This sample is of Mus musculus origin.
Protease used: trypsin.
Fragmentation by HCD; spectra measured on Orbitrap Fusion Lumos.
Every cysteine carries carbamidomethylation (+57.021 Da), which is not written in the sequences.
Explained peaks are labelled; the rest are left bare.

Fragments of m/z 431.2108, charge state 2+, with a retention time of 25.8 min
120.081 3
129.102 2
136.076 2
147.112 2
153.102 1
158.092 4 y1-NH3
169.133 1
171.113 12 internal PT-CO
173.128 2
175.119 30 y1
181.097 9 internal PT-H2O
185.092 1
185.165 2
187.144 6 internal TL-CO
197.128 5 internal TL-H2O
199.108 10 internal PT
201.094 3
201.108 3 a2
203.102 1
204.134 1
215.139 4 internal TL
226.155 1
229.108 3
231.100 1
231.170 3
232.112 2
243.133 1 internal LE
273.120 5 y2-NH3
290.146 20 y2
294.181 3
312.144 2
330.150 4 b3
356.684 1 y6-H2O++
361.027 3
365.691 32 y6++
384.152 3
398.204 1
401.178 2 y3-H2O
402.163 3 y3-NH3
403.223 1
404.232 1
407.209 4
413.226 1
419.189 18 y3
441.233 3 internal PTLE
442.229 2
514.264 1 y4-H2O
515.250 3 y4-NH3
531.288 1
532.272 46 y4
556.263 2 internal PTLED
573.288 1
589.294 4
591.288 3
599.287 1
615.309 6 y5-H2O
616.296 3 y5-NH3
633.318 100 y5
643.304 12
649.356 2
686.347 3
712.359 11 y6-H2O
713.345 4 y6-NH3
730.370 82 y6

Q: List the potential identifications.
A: MPTLEDR
Conf.: 0.99

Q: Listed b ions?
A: b3.